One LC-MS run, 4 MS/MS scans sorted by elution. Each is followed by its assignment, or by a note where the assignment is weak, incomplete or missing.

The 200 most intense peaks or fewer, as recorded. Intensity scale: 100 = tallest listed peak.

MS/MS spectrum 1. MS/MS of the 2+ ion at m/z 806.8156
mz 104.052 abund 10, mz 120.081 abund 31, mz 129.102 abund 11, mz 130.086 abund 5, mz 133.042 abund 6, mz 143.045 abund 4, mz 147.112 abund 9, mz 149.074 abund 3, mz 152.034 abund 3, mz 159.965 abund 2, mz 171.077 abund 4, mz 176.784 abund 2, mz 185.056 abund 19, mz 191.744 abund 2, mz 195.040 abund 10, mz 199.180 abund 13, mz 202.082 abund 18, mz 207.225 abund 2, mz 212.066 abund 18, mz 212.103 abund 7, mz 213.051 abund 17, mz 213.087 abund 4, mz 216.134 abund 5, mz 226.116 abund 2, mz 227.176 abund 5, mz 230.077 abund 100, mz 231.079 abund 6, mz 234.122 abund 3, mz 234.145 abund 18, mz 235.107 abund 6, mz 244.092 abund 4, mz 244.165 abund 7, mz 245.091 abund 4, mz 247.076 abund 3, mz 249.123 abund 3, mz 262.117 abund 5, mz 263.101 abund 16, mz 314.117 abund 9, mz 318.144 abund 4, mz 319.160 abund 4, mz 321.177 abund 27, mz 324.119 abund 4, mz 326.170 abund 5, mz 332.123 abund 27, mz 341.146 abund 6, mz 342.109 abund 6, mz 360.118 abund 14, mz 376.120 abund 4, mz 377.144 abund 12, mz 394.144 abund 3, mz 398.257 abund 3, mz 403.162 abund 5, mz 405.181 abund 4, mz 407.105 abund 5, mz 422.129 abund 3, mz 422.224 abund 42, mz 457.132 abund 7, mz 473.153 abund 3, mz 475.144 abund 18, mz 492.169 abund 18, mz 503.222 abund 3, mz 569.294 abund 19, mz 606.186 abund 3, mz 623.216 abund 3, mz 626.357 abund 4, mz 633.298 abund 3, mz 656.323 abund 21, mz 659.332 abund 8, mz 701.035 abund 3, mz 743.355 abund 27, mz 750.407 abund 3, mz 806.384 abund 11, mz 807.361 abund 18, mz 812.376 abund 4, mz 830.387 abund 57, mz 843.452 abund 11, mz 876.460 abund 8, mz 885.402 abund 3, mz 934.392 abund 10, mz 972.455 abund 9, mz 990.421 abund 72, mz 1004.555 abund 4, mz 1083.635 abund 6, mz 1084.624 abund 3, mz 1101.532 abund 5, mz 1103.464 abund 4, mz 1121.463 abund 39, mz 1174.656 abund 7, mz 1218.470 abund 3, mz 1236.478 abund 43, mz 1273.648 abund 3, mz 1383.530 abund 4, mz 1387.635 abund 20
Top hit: DNFDMC[Carbamidomethyl]SSSFTSSK
Certainty: confident, 99%
Other contenders: none
Mass error: -0.9 ppm
Bonds covered: 12 of 13
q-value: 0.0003
Assigned peaks:
- 230.077: b2
- 990.421: y9
- 830.387: y8
- 1236.478: y11
- 422.224: y4
- 1121.463: y10
- 120.081: F immonium
- 743.355: y7
- 321.177: y3
- 656.323: y6
- 569.294: y5
- 475.144: b4-NH3
- 202.082: a2
- 212.066: b2-H2O
- 234.145: y2
- 492.169: b4
- 213.051: b2-NH3
- 263.101: int. FD
- 360.118: b3-NH3
- 377.144: b3
- 129.102: y1-H2O
- 104.052: M immonium
- 147.112: y1
- 235.107: int. SF
- 133.042: C(cam) immonium
- 231.079: b2 iso1
- 130.086: y1-NH3
- 216.134: y2-H2O
- 262.117: int. NF
- 407.105: int. DMC[Carbamidomethyl]
- 1383.530: y12
- 812.376: y8-H2O
- 1103.464: y10-H2O
- 234.122: int. NF-CO
- 606.186: b5-NH3
- 1218.470: y11-H2O
- 623.216: b5
- 394.144: int. FDM
- 247.076: int. DM
- 249.123: int. FT

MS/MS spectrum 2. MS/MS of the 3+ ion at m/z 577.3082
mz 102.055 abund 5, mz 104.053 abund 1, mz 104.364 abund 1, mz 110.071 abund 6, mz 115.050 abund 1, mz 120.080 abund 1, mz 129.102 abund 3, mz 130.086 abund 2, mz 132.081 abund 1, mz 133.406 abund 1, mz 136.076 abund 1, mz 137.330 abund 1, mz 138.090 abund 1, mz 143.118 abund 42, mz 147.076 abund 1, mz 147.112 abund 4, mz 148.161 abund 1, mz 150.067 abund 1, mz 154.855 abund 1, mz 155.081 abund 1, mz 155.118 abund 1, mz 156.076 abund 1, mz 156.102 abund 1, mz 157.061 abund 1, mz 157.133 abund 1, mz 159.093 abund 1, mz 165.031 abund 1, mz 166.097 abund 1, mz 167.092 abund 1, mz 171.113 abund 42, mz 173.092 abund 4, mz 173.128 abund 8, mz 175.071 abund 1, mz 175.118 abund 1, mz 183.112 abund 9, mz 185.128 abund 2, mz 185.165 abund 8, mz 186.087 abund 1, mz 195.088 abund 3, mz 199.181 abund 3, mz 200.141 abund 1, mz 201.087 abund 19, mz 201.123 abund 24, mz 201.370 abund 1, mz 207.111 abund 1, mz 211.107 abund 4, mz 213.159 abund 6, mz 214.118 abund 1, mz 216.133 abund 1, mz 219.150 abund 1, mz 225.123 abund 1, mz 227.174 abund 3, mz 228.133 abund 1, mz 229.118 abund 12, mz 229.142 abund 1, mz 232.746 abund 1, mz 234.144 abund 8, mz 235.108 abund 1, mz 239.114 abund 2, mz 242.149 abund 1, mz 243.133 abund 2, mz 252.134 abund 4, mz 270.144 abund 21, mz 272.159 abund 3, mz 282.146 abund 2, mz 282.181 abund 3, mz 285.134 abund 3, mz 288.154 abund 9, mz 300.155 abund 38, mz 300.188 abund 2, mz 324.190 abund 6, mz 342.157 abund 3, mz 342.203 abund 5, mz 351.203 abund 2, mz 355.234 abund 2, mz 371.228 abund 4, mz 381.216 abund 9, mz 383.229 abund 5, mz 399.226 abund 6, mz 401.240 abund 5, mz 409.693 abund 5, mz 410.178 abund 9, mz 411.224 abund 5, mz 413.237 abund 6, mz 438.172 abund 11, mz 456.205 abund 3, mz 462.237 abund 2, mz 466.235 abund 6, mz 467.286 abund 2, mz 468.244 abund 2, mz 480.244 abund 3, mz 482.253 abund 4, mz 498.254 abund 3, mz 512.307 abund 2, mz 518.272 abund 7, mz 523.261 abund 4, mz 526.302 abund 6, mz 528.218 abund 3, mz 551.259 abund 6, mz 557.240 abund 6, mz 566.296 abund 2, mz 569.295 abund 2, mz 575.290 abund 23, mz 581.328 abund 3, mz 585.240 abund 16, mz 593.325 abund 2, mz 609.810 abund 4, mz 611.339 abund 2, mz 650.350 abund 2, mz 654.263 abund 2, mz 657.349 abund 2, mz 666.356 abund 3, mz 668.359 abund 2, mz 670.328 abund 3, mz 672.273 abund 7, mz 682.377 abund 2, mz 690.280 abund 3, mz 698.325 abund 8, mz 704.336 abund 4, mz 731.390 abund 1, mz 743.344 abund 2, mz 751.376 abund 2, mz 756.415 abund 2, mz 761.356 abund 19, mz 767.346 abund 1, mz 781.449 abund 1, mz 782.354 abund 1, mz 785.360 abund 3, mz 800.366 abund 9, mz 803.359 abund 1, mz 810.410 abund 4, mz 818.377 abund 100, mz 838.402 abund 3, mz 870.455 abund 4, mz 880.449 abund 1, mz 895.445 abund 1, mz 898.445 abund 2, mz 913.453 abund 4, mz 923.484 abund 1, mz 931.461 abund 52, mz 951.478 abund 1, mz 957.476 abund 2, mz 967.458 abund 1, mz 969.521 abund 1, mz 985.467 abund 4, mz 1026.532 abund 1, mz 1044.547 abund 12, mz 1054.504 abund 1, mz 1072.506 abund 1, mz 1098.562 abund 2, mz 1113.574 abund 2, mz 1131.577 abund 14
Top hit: VAEVLSSLLGGEGHFSK
Certainty: confident, 99%
Other contenders: none
Mass error: -1.1 ppm
Bonds covered: 15 of 16
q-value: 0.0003
Assigned peaks:
- 818.377: y8
- 931.461: y9
- 171.113: b2
- 143.118: a2
- 300.155: b3
- 201.123: int. LS
- 575.290: y5
- 270.144: int. LSS-H2O
- 201.087: int. AE
- 761.356: y7
- 1131.577: y11
- 1044.547: y10
- 229.118: int. EV
- 800.366: y8-H2O
- 288.154: int. LSS
- 183.112: int. LS-H2O
- 381.216: y3
- 185.165: int. VL-CO
- 173.128: int. LS-CO
- 234.144: y2
- 518.272: y4
- 110.071: H immonium
- 466.235: y9^2
- 324.190: int. EVL-H2O
- 413.237: int. AEVL
- 213.159: int. VL
- 399.226: b4
- 401.240: int. LSSL
- 409.693: y8^2
- 102.055: E immonium
- 342.203: int. EVL
- 704.336: y6
- 173.092: int. AE-CO
- 913.453: y9-H2O
- 211.107: int. EV-H2O
- 371.228: a4
- 147.112: y1
- 609.810: y12^2
- 342.157: int. GHF
- 272.159: a3
- 285.134: int. HF
- 581.328: b6-H2O
- 199.181: int. LL-CO
- 195.088: int. GH
- 666.356: y13^2
- 227.174: int. LL
- 129.102: y1-H2O
- 668.359: b7-H2O
- 566.296: y11^2
- 512.307: b5
- 743.344: y7-H2O
- 130.086: y1-NH3
- 1113.574: y11-H2O
- 657.349: y13-H2O^2
- 282.146: b3-H2O
- 120.080: F immonium
- 175.071: int. SS
- 147.076: int. SS-CO
- 781.449: b8-H2O
- 235.108: int. FS
- 207.111: int. FS-CO
- 167.092: int. GH-CO
- 216.133: y2-H2O
- 157.061: int. SS-H2O
- 1026.532: y10-H2O
- 228.133: int. LGG
- 115.050: int. GG

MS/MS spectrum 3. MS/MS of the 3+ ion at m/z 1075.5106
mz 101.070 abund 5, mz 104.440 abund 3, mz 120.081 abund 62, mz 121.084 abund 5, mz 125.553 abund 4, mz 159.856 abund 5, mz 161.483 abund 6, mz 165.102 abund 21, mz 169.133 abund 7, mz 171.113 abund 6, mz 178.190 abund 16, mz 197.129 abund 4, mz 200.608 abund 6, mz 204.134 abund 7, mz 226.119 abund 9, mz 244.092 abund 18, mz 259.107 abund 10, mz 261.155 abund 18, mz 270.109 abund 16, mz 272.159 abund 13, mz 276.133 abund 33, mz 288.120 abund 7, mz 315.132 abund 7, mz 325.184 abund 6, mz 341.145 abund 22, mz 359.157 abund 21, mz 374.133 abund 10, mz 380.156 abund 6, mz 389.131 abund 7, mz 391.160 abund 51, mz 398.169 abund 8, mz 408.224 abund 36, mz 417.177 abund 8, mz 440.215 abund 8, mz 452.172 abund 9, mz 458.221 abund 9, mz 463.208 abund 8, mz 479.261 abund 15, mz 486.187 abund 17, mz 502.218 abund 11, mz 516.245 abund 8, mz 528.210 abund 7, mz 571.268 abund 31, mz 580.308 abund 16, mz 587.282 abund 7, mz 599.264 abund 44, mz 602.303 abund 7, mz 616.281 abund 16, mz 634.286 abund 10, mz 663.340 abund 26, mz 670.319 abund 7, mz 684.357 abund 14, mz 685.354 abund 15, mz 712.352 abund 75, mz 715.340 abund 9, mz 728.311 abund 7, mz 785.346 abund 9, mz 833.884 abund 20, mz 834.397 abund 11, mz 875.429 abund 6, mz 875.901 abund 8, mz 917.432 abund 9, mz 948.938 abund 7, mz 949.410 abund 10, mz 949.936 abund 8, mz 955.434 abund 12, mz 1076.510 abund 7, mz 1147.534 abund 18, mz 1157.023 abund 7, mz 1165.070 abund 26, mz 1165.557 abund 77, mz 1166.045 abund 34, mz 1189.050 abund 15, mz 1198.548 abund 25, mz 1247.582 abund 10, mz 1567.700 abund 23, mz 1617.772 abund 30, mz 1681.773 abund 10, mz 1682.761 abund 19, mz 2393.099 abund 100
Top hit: FQDATAVVPPMC[Carbamidomethyl]LLPNSHYEQVM[Oxidation]TAFGGK
Certainty: leaning, 70%
Other contenders: FQDATAVVPPM[Oxidation]C[Carbamidomethyl]LLPNSHYEQVMTAFGGK (doubtful, 15%)
Assigned peaks for the leading candidate:
- 2393.099: y21
- 712.352: int. PPMC[Carbamidomethyl]LL
- 120.081: F immonium
- 391.160: b3
- 599.264: int. PPMC[Carbamidomethyl]L
- 408.224: y4
- 276.133: b2
- 1617.772: y15-CH4SO
- 663.340: y7-CH4SO
- 359.157: int. DATA
- 261.155: y3
- 486.187: int. PPMC[Carbamidomethyl]
- 580.308: y6
- 270.109: int. DAT-H2O
- 479.261: y5
- 272.159: int. TAV
- 502.218: int. PMC[Carbamidomethyl]L
- 259.107: b2-NH3
- 634.286: b6
- 374.133: b3-NH3
- 1681.773: y15
- 715.340: b7-H2O
- 315.132: int. QDA
- 204.134: y2
- 288.120: int. DAT
- 389.131: int. PMC[Carbamidomethyl]
- 325.184: int. LPN
- 121.084: F immonium iso1
- 101.070: Q immonium

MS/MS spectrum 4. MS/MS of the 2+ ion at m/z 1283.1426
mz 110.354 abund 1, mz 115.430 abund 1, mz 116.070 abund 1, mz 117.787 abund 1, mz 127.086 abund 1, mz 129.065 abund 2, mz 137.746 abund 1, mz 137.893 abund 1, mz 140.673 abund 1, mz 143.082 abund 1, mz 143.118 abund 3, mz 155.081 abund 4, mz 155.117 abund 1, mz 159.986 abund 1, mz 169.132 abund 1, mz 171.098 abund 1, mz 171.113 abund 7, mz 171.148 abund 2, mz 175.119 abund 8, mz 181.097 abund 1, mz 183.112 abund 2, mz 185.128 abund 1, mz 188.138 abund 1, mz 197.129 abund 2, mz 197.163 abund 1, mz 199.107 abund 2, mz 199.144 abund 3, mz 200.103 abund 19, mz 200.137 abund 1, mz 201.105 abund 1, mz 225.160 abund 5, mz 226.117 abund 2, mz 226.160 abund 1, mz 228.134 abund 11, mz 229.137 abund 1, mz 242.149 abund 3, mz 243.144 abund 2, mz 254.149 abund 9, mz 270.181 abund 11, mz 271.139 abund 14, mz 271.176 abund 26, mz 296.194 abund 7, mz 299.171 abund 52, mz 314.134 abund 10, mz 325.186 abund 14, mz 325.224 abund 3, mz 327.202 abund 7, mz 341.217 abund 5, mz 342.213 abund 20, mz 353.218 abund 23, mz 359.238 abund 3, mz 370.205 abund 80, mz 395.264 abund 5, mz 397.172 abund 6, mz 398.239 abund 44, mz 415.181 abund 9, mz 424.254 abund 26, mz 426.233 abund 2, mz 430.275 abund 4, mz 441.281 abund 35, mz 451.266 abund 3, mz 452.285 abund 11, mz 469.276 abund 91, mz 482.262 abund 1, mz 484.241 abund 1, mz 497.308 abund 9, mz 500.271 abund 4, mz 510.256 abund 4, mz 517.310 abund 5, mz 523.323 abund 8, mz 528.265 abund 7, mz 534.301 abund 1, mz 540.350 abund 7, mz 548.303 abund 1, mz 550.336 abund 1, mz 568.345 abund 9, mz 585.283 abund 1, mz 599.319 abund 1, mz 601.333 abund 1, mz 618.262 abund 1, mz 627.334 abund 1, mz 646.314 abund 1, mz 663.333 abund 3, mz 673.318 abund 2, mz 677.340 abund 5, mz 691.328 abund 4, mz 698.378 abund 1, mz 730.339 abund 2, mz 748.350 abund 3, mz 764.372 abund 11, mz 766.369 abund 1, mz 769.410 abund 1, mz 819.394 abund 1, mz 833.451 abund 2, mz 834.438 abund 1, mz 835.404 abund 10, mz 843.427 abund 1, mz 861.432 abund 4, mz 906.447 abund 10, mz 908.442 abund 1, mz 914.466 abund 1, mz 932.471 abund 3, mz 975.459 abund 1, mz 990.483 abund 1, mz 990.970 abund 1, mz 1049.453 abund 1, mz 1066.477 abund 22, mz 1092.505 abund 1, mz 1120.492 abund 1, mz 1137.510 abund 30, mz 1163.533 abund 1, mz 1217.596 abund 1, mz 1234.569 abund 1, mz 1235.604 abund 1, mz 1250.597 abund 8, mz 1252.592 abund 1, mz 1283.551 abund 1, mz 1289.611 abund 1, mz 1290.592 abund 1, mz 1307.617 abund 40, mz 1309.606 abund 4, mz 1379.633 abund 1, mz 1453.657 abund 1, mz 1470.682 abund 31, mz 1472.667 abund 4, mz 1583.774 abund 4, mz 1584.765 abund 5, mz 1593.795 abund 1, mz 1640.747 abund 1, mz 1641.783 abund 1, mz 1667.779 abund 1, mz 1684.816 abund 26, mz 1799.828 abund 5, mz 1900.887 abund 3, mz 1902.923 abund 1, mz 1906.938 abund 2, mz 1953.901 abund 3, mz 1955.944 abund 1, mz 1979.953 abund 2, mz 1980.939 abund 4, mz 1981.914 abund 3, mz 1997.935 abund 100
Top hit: AGAVVAVPTDTLYGLAC[Carbamidomethyl]AASC[Carbamidomethyl]SAALR
Certainty: confident, 99%
Other contenders: none
Mass error: -0.8 ppm
Bonds covered: 23 of 25
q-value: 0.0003
Assigned peaks:
- 1997.935: y19
- 469.276: b6
- 299.171: b4
- 398.239: b5
- 1307.617: y13
- 441.281: a6
- 1470.682: y14
- 1137.510: y11
- 271.176: y2-NH3
- 1684.816: y16
- 1066.477: y10
- 342.213: y3-NH3
- 200.103: b3
- 270.181: int. AVV
- 228.134: int. GAV
- 764.372: y7
- 906.447: y9
- 835.404: y8
- 314.134: int. PTD
- 568.345: b7
- 415.181: int. PTDT
- 1250.597: y12
- 175.119: y1
- 327.202: int. GAVV
- 528.265: int. PTDTL
- 171.113: int. AV
- 540.350: a7
- 341.217: int. AVVA
- 1799.828: y17
- 1584.765: y15 iso1
- 517.310: y5
- 677.340: y6
- 691.328: int. PTDTLY
- 1583.774: y15
- 430.275: y4
- 242.149: int. GLA
- 143.118: int. AV-CO
- 451.266: b6-H2O
- 359.238: y3
- 199.144: int. VV
- 1900.887: y18
- 197.129: int. VP
- 199.107: int. PT
- 129.065: b2
- 171.148: int. VV-CO
- 550.336: b7-H2O
- 201.105: b3 iso1
- 1453.657: y14-NH3
- 1290.592: y13-NH3
- 990.970: y19-NH3^2
- 1120.492: y11-NH3
- 1049.453: y10-NH3
- 1667.779: y16-NH3
- 1289.611: y13-H2O
- 169.132: int. VP-CO
- 229.137: int. GAV iso1
- 181.097: int. PT-H2O
- 185.128: int. LA
- 143.082: int. AA

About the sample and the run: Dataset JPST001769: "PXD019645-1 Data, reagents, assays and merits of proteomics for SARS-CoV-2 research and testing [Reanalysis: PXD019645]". The data also served to build spectral libraries for DIA and PRM assays of SARS-CoV-2 proteins. Proteolytic enzyme: trypsin. Instrument of acquisition: Orbitrap Fusion Lumos.